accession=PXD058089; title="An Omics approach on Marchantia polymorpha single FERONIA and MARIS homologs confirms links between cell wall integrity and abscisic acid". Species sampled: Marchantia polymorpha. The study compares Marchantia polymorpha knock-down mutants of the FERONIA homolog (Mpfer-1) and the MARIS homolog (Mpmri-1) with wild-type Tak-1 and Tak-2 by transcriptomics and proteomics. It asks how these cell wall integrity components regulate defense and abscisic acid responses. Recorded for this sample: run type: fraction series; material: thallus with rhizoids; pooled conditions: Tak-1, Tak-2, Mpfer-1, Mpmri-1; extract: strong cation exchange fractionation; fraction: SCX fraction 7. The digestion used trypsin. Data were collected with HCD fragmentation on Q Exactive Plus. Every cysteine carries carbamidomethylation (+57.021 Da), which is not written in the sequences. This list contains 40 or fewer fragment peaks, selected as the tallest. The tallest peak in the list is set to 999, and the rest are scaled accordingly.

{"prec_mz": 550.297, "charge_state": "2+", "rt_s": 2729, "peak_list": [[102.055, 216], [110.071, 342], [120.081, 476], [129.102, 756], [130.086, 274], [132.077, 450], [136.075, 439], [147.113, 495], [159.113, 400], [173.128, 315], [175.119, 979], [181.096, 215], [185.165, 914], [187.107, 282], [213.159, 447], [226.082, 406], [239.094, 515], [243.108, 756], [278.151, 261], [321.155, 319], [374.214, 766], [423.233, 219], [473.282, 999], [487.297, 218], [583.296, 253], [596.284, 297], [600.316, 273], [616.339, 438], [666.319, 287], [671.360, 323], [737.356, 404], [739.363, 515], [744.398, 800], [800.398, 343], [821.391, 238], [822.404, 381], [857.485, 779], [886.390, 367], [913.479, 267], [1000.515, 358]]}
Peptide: NQLQELAQR (99%)
PTMs: none
Theoretical neutral mass: 1098.5782 Da
Share of listed intensity explained: 30%
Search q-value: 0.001
Stretches of unproven order: N1-Q2, A7-Q8
Peak labels:
175.119 → y1
374.214 → y3
487.297 → y4
616.339 → y5
744.398 → y6
857.485 → y7
243.108 → b2
226.082 → b2-NH3
102.055 → imm E